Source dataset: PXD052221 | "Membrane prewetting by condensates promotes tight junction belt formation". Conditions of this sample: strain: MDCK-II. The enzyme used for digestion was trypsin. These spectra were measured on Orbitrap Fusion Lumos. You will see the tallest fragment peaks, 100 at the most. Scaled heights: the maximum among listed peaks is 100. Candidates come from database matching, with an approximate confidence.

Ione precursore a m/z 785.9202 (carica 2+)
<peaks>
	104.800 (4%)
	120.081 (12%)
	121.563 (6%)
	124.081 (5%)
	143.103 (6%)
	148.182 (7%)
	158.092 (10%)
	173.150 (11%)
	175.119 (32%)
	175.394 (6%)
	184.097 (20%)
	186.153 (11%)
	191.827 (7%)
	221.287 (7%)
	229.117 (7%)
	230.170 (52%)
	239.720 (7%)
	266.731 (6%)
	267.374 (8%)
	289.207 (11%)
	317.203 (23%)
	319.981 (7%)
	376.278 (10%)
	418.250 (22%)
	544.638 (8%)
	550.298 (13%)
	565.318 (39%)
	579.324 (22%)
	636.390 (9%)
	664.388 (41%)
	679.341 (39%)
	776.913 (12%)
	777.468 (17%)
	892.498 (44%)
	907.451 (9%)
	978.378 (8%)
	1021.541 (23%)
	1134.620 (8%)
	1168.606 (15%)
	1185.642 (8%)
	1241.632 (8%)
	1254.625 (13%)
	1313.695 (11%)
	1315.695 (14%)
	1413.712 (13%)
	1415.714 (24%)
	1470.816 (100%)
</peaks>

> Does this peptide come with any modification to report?
Yes, the peptide carries a TMT 6/10/11-plex tag on the N-terminus and succinylation on K9.

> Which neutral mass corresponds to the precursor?
By the relation M = (m/z − 1.00728) × 2, M is 1569.826 Da.

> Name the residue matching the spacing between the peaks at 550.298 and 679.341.
It works out to 129.043, which fits glutamate (E) (residue mass 129.043).

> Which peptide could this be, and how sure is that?
(+229.16)-STFVLDEFK(+100.02)R (90%)

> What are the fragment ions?
120.081 immonium F, 158.092 y1-NH3, 175.119 y1, 229.117 internal LD, 230.170 intact tag, 289.207 a1, 317.203 b1, 418.250 b2, 550.298 y3, 565.318 b3, 636.390 a4, 664.388 b4, 679.341 y4, 776.913 precursor-H2O++, 777.468 b5, 892.498 b6, 907.451 y6, 1021.541 b7, 1168.606 b8, 1254.625 y9

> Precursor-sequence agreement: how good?
The calculated m/z is 785.9194, so the error is +1.1 ppm.

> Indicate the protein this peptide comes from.
Elongation factor 1-gamma (A0A8I3RTB2), residues 380 to 389 (not unique: other genes encoding it, 5).